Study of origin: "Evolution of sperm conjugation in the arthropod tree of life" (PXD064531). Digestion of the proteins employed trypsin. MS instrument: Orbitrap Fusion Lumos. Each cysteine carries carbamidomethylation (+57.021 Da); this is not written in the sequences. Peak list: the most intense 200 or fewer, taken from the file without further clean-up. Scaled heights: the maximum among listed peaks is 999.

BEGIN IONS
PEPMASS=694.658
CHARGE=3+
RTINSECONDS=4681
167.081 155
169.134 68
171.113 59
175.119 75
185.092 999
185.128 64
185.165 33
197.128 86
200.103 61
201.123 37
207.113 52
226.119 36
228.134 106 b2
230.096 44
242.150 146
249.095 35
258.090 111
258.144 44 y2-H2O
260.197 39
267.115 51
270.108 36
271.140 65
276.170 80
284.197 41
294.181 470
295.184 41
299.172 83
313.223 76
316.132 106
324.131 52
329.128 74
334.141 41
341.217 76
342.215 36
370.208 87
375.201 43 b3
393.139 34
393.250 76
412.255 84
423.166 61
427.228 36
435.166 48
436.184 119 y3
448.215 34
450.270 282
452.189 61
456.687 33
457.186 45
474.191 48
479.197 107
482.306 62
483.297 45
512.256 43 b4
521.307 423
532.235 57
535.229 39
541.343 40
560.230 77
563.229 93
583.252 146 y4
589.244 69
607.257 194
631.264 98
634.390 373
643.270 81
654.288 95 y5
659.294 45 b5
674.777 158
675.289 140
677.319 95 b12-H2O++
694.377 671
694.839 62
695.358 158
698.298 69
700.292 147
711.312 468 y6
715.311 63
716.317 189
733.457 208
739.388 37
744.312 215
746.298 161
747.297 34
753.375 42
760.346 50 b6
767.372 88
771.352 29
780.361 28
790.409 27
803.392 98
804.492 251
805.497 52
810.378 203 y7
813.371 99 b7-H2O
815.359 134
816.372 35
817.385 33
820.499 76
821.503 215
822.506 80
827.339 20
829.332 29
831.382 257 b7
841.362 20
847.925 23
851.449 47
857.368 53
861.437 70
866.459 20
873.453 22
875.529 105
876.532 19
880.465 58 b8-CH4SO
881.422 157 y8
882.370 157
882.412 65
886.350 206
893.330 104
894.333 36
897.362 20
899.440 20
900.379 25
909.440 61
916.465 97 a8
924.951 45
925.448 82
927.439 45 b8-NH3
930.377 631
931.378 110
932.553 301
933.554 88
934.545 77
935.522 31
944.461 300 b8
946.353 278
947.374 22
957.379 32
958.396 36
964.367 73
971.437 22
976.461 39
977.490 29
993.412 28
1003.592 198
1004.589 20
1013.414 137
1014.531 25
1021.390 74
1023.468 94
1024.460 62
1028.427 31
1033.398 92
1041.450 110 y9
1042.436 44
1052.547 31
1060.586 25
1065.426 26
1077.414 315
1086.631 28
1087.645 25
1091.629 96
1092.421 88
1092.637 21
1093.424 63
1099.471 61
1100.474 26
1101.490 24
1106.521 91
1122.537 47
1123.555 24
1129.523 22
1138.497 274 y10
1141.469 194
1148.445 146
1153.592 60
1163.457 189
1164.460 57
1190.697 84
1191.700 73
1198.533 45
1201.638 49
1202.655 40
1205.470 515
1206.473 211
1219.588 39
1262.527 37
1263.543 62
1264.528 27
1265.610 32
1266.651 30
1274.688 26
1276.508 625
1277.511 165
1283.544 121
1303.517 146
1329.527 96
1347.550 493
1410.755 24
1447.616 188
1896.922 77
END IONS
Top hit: LNFHM[+15.9949]TALPCAVGAFCEK
Est. probability: 0.90
Mods: oxidation on M5
Molecular formula: C91H140N24O26S3
Monoisotopic mass: 2080.9533 Da
Bonds covered: 14 of 17
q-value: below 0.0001